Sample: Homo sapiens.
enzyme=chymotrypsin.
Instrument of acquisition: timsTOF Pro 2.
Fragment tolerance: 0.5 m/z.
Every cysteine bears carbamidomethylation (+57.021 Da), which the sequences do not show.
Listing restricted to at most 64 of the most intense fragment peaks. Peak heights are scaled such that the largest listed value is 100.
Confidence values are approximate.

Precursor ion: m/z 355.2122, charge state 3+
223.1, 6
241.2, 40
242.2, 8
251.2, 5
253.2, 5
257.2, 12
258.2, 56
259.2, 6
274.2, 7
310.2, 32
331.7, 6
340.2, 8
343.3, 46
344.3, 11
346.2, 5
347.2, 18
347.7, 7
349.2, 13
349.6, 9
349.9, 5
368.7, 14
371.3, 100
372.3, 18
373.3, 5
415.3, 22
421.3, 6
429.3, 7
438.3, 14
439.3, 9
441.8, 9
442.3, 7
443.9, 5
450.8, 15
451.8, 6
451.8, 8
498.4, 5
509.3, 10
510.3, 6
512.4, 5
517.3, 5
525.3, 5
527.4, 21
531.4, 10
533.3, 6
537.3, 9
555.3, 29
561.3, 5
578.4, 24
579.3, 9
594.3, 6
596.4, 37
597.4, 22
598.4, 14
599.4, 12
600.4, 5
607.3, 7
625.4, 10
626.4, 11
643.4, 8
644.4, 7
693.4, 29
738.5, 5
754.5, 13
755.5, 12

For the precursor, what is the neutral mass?
Subtract 1.00728 from the m/z and multiply the result by 3: 1062.615 Da.

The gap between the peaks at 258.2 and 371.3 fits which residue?
The step is 113.1; leucine or isoleucine (L/I) has residue mass 113.1 and matches it.

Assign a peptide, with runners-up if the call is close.
TRIPSAKKY
Match probability: 0.99

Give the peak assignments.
[(310.2, "y2"), (438.3, "y3"), (509.3, "y4"), (596.4, "y5"), (693.4, "y6"), (347.2, "y6++"), (258.2, "b2"), (371.3, "b3"), (555.3, "b5"), (626.4, "b6"), (754.5, "b7"), (441.8, "b8++"), (421.3, "y3-NH3"), (578.4, "y5-H2O"), (241.2, "b2-NH3"), (537.3, "b5-H2O"), (368.7, "b7-H2O++"), (343.3, "a3"), (349.2, "parent-H2O+++"), (372.3, "b3 isotope"), (579.3, "y5-H2O isotope")]

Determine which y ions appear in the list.
y2, y3, y4, y5 and y6.